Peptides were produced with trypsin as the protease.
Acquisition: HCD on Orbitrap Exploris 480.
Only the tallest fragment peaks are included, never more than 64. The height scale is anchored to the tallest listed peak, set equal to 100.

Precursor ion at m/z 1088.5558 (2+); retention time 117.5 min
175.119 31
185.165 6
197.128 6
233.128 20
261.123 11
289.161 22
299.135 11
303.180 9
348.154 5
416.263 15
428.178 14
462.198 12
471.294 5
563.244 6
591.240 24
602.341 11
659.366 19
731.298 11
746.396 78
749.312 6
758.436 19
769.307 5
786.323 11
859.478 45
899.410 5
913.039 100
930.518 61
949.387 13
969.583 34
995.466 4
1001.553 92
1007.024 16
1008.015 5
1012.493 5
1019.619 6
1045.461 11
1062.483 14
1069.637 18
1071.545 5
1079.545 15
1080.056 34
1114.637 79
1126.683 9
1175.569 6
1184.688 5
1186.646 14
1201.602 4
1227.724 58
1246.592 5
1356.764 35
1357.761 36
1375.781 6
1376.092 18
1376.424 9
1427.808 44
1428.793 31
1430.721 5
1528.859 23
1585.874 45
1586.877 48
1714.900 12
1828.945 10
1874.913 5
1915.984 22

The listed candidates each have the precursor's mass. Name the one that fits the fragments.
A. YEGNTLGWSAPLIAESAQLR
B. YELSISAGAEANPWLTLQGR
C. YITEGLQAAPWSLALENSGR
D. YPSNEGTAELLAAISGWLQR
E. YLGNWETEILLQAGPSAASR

D, i.e. YPSNEGTAELLAAISGWLQR.

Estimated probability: 0.99
Fragment matches: 1001.553 is y9, 1114.637 is y10, 746.396 is y6, 930.518 is y8, 1227.724 is y11, 1586.877 is y15 13C, 859.478 is y7, 1585.874 is y15, 1427.808 is y13, 1357.761 is y12 13C, 1356.764 is y12, 1080.056 is prec-NH3^2, 175.119 is y1, 591.240 is b5, 1528.859 is y14, 1915.984 is y18, 233.128 is a2, 659.366 is y5, 1007.024 is y19^2, 416.263 is y3, 1079.545 is prec-H2O^2, 428.178 is internal PSNE, 1062.483 is b10, 949.387 is b9, 462.198 is b4, 1714.900 is y16, 261.123 is b2, 299.135 is internal PSN, 731.298 is b7-H2O, 602.341 is y4, 1045.461 is b10-NH3, 1828.945 is y17, 303.180 is y2, 563.244 is a5, 1175.569 is b11, 749.312 is b7, 348.154 is b3, 1246.592 is b12, 1430.721 is b14